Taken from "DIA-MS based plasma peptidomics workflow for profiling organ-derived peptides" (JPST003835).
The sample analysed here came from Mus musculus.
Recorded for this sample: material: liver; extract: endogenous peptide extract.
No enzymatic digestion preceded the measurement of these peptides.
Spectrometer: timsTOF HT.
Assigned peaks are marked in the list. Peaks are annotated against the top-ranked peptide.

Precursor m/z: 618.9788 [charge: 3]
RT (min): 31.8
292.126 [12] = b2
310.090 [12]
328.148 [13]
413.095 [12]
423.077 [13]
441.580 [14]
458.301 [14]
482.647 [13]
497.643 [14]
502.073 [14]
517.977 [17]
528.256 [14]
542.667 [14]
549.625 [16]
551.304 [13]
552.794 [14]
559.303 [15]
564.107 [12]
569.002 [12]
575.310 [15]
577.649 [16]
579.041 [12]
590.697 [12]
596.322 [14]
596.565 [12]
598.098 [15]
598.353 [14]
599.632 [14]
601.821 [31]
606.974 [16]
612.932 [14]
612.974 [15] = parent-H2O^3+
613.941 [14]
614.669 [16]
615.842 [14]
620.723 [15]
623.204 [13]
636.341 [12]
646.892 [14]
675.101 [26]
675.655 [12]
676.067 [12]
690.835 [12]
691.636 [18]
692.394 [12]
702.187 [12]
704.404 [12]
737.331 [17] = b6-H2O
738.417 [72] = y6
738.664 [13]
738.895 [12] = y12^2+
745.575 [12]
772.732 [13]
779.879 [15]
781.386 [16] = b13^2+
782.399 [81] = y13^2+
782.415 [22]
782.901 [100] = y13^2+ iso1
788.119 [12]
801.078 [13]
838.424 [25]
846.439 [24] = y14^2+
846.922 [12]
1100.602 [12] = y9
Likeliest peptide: YQSFQTPQHPSFLFK
Chance of being right: 0.90
Elemental formula: C89H123N21O23
Theoretical neutral mass: 1853.9101 Da
Mass error: +2.4 ppm
Share of listed intensity explained: 32%
Bond coverage: 6 of 14
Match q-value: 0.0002